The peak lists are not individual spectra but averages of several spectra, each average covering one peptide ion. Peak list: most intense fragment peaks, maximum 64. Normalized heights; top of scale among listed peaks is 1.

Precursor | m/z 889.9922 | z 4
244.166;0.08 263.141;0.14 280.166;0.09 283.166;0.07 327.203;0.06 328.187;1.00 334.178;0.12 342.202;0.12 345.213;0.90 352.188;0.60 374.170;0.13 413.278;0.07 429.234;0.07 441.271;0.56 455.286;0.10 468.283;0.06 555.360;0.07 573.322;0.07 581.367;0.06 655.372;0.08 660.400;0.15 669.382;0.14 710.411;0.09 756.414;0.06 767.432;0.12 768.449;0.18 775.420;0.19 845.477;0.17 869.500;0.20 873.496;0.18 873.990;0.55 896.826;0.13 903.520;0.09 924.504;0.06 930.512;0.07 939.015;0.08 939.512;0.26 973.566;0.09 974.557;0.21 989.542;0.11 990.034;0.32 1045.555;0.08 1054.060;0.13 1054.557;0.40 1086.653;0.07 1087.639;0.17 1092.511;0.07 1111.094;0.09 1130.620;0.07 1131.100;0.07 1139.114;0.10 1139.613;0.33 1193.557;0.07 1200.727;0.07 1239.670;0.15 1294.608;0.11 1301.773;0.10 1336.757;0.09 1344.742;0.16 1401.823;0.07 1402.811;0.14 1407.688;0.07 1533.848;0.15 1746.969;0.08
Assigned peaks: y3-H2O+ at 327.203, b3+ at 328.187, int(LLD) at 342.202, y3+ at 345.213, a4+ at 413.278, int(LDVT) at 429.234, b4+ at 441.271, int(LLLD) at 455.286, y13+++ at 468.283, int(PLSLGI) at 581.367, y6+ at 660.400, b6+ at 669.382, y14++ at 767.432, b7+ at 768.449, y7+ at 775.420, y16++ at 845.477, b8+ at 869.500, y17++ at 873.990, y26+++ at 896.826, y8+ at 903.520, y27+++ at 930.512, y18++ at 939.512, y9+ at 974.557, y19++ at 990.034, y20-H2O++ at 1045.555, y20++ at 1054.557, y10+ at 1087.639, y21++ at 1111.094, y22-H2O++ at 1130.620, y22-NH3++ at 1131.100, y22++ at 1139.613, y11+ at 1200.727, y24++ at 1239.670, y12+ at 1301.773, b13+ at 1336.757, y26++ at 1344.742, y13+ at 1402.811, y14+ at 1533.848, y17+ at 1746.969
Likeliest peptide: DVLLLDVTPLSLGIETMGGVMTTLIAKN(deam)TTIPTK (0.99)
Calculated monoisotopic mass: 3555.9395 Da; Share of listed intensity explained: 74%; From protein: Chaperone protein DnaK (dnaK, P0A6Y8); Residues: 388-421; Species: Escherichia coli

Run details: The sample was obtained from Escherichia coli. The data were collected using HCD fragmentation.